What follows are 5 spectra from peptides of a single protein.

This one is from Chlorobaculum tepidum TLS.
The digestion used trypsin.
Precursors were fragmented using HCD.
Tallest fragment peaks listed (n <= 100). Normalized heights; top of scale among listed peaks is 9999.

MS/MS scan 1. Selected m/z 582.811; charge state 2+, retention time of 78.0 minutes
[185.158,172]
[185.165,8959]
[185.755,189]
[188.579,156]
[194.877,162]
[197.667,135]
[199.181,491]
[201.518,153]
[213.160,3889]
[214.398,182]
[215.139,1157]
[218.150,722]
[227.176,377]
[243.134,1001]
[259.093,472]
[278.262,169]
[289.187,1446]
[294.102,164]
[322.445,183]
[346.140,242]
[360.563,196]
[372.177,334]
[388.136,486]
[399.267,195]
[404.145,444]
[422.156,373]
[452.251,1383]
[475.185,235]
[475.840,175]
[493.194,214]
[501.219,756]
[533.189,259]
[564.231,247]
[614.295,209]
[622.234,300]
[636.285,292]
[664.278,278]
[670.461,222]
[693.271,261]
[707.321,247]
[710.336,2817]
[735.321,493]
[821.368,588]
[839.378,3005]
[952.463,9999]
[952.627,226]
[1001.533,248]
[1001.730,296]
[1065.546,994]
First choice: VILEEEYAAK
Estimated confidence: 0.99
Annotation: {"185.17": "a2", "199.18": "int(IL-CO)", "213.16": "b2", "215.14": "int(LE-CO)", "218.15": "y2", "227.18": "int(IL)", "243.13": "int(LE)", "259.09": "int(EE)", "289.19": "y3", "372.18": "int(LEE)", "388.14": "int(EEE)", "404.15": "int(EEY-H2O)", "422.16": "int(EEY)", "452.25": "y4", "493.19": "int(EEYA)", "501.22": "int(LEEE)", "710.34": "y6", "821.37": "y7-H2O", "839.38": "y7", "952.46": "y8", "1065.55": "y9"}

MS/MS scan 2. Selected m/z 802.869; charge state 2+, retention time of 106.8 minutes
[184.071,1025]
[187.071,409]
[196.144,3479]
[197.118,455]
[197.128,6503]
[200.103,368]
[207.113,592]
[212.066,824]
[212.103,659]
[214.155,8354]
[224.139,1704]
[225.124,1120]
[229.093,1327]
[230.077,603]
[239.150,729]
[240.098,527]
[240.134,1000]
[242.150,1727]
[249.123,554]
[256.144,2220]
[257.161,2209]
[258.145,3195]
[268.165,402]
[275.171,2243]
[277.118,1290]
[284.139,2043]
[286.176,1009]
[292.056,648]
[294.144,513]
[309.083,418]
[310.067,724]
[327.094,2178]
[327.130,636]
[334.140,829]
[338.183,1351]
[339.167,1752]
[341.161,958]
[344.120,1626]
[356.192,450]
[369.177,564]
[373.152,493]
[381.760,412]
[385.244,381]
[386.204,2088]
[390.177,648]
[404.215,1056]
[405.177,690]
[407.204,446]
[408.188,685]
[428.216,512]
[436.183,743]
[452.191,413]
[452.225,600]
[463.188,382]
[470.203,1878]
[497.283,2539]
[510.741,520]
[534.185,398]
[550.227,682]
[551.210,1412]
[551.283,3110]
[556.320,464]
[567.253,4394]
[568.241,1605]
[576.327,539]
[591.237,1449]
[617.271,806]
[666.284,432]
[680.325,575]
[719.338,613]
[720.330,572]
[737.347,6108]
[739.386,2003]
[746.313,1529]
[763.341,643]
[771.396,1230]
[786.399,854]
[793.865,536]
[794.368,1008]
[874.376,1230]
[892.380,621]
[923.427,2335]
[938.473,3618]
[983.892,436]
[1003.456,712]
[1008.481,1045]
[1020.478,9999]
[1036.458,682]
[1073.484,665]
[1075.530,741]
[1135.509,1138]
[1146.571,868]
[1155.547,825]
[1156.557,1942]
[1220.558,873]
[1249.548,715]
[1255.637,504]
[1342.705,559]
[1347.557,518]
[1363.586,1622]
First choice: QINNDPWGEFEQK
Estimated confidence: 0.99
Annotation: {"187.07": "int(GE)", "214.16": "a2", "224.14": "b2-H2O", "225.12": "b2-NH3", "229.09": "int(NN)", "230.08": "int(ND)", "242.15": "b2", "249.12": "int(EF-CO)", "256.14": "int(PW-CO)", "257.16": "y2-H2O", "258.15": "y2-NH3", "275.17": "y2", "277.12": "int(EF)", "284.14": "int(PW)", "327.13": "int(NDP)", "334.14": "int(GEF)", "338.18": "b3-H2O", "339.17": "b3-NH3", "341.16": "int(PWG)", "344.12": "int(NND)", "356.19": "b3", "369.18": "y6^2", "373.15": "int(WGE)", "386.20": "y3-H2O", "404.22": "y3", "405.18": "int(FEQ)", "452.23": "b4-H2O", "470.20": "int(PWGE)", "510.74": "y8^2", "551.28": "y4", "567.25": "b5-H2O", "568.24": "b5-NH3", "617.27": "int(PWGEF)", "680.33": "y5", "719.34": "y6-H2O", "737.35": "y6", "746.31": "int(PWGEFE)", "793.87": "p-H2O^2", "794.37": "p-H2O^2 M+1", "923.43": "y7", "1003.46": "y8-NH3", "1020.48": "y8", "1036.46": "b9-H2O", "1135.51": "y9", "1249.55": "y10", "1363.59": "y11"}

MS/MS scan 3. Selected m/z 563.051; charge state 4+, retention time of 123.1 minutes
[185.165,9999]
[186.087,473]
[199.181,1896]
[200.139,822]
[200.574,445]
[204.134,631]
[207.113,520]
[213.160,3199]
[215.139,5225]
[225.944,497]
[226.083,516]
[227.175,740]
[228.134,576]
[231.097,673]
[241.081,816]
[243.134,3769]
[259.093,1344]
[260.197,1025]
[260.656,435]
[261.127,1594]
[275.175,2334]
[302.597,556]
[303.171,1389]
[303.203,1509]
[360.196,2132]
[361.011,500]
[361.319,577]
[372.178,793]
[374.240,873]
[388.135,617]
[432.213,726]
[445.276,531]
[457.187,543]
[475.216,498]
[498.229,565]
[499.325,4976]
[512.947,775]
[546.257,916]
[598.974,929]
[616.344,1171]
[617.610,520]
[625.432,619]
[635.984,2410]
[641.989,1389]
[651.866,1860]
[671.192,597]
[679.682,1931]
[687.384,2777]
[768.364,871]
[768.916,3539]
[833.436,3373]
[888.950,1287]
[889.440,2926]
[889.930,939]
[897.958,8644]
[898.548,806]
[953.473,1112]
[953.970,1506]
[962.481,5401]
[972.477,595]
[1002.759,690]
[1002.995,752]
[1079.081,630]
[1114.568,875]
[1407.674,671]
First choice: VILEEEYAAKREEMLANIK
Estimated confidence: 0.99
Annotation: {"185.17": "a2", "186.09": "int(AN)", "199.18": "int(IL-CO)", "200.14": "int(AK)", "213.16": "b2", "215.14": "int(LE-CO)", "227.18": "int(IL)", "228.13": "int(NI)", "231.10": "int(EE-CO)", "241.08": "int(EE-H2O)", "243.13": "int(LE)", "259.09": "int(EE)", "260.20": "y2", "372.18": "int(LEE)", "374.24": "y3", "388.14": "int(EEE)", "445.28": "y4", "512.95": "y13^3", "598.97": "y15^3", "616.34": "y10^2", "641.99": "y16^3", "679.68": "y17^3", "687.38": "y12^2", "768.92": "y13^2", "833.44": "y14^2", "888.95": "y15-H2O^2", "889.44": "y15-NH3^2", "897.96": "y15^2", "953.47": "y16-H2O^2", "953.97": "y16-NH3^2", "962.48": "y16^2"}

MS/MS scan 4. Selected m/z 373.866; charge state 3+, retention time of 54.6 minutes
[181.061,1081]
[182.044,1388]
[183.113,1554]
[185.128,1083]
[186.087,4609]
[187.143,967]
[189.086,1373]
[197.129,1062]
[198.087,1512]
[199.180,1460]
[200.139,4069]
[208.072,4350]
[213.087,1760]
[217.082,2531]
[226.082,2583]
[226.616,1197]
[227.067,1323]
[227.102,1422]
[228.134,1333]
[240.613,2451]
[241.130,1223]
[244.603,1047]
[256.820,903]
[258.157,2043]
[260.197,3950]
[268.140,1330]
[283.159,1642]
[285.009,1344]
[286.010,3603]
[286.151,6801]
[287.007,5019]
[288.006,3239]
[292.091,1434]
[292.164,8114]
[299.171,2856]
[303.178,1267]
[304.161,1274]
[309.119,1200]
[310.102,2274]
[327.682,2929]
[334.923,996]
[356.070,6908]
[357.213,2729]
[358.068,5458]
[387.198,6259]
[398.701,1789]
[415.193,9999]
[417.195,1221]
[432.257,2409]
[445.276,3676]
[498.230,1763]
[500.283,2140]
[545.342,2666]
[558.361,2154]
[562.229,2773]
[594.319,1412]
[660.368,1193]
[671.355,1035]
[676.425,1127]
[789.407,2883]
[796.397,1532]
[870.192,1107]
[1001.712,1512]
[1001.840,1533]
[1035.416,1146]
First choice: REEM[Oxidation]LANIK
Estimated confidence: 0.99
Annotation: {"258.16": "a2", "260.20": "y2", "268.14": "b2-H2O", "286.15": "b2", "299.17": "int(LAN)", "357.21": "y3-NH3", "387.20": "a3", "415.19": "b3", "445.28": "y4", "498.23": "b4-CH4SO", "558.36": "y5", "562.23": "b4", "796.40": "b7-CH4SO"}

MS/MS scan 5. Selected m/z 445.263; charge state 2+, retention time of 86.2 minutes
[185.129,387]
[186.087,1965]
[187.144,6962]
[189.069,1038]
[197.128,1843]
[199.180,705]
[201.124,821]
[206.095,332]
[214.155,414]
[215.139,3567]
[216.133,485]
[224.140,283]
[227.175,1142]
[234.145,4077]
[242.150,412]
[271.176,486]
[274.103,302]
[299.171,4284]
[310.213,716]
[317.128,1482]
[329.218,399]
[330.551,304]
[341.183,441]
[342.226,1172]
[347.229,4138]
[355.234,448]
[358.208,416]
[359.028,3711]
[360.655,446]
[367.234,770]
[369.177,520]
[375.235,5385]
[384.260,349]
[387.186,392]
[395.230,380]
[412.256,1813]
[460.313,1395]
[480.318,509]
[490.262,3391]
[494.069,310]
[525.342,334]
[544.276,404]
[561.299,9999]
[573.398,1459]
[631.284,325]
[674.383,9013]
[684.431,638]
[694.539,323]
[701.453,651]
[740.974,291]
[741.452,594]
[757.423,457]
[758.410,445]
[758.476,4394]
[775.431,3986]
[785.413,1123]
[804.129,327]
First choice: MGQLILSK
Estimated confidence: 0.99
Annotation: {"189.07": "b2", "216.13": "y2-H2O", "234.15": "y2", "299.17": "int(GQL)", "317.13": "b3", "329.22": "y3-H2O", "342.23": "y6-H2O^2", "347.23": "y3", "355.23": "int(QLI)", "412.26": "int(GQLI)", "460.31": "y4", "573.40": "y5", "684.43": "y6-NH3", "701.45": "y6", "741.45": "y7-NH3", "758.48": "y7"}
Looks chimeric with: LTIADSIR (2+), giving b2 215.14, y3 375.24, y4 490.26, y5 561.30, y6 674.38, y7 775.43

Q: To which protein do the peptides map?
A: 30S ribosomal protein S1 (rpsA, Q8KFN4).

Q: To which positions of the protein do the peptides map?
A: MGQLILSK (70-77), VILEEEYAAK (163-172), VILEEEYAAKREEMLANIK (163-181), REEMLANIK (173-181), QINNDPWGEFEQK (426-438).

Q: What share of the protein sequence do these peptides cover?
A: 40 of 550 residues; coverage 7%.